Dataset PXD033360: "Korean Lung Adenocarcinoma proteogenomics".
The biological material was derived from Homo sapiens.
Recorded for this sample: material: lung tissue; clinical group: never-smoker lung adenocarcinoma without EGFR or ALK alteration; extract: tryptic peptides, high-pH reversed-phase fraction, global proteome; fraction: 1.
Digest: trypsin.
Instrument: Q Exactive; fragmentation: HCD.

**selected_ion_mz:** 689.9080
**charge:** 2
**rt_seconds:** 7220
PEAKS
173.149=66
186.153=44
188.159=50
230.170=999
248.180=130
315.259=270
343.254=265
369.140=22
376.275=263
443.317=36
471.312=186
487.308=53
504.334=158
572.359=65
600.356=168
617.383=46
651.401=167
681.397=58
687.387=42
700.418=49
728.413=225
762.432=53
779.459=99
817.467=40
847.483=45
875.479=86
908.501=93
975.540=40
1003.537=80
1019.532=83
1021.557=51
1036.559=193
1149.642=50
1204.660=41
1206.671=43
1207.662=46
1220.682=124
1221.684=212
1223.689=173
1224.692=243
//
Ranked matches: {"[+229.1629]-IQEQFQK[+229.1629]": 0.99}
Mods: a TMT 6/10/11-plex tag on the N-terminus and a TMT 6/10/11-plex tag on K7; Molecular formula: C57[13C]8H105N13[15N]2O17; Precursor error: -0.5 ppm; Intensity explained: 72%; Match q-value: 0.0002; Protein: NudC domain-containing protein 3 (NUDCD3, Q8IVD9); Location: 171-177; Order not shown by the fragments: none
Matched peaks: whole tag at 230.170; a1 at 315.259; b1 at 343.254; y1 at 376.275; a2 at 443.317; b2 at 471.312; y2-17 at 487.308; y2 at 504.334; a3 at 572.359; b3 at 600.356; y3 at 651.401; precursor-17(2+) at 681.397; a4 at 700.418; b4 at 728.413; y4-17 at 762.432; y4 at 779.459; a5 at 847.483; b5 at 875.479; y5 at 908.501; a6 at 975.540; b6 at 1003.537; y6-17 at 1019.532; y6 at 1036.559